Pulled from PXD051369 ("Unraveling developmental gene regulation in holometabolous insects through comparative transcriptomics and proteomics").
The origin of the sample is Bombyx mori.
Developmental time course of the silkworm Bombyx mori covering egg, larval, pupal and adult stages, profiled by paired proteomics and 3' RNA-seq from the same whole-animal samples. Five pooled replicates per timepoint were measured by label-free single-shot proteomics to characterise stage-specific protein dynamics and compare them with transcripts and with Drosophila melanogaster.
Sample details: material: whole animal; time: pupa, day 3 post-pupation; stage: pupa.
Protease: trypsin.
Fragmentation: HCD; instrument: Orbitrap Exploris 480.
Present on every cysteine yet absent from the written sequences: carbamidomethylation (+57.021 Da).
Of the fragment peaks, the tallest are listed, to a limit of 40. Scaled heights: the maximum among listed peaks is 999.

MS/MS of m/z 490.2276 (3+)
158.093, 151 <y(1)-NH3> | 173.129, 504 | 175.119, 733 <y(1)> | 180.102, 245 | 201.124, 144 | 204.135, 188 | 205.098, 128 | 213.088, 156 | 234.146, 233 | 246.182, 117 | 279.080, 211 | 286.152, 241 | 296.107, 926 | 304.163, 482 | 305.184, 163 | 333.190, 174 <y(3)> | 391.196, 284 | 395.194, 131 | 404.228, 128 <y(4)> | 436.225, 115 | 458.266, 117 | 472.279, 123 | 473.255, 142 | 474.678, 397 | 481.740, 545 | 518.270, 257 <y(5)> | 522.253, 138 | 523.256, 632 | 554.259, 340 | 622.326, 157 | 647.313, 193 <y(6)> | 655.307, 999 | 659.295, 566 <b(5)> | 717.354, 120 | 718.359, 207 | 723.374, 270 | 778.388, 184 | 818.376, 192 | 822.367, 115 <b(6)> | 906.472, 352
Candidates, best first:
* RLCNDYENAGTR - 99%
Monoisotopic mass: 1467.6525 Da | Error: +5.8 ppm | Matched intensity: 20% | Source protein: Uncharacterized protein (101744296, A0A8R2AY27) | Species: Bombyx mori | Observed mass: 1467.661 Da
Looks chimeric with: CYTYSER [z=2] - y(2) 304.16; y(3) 391.20; y(4) 554.26; y(5) 655.31; y(6) 818.38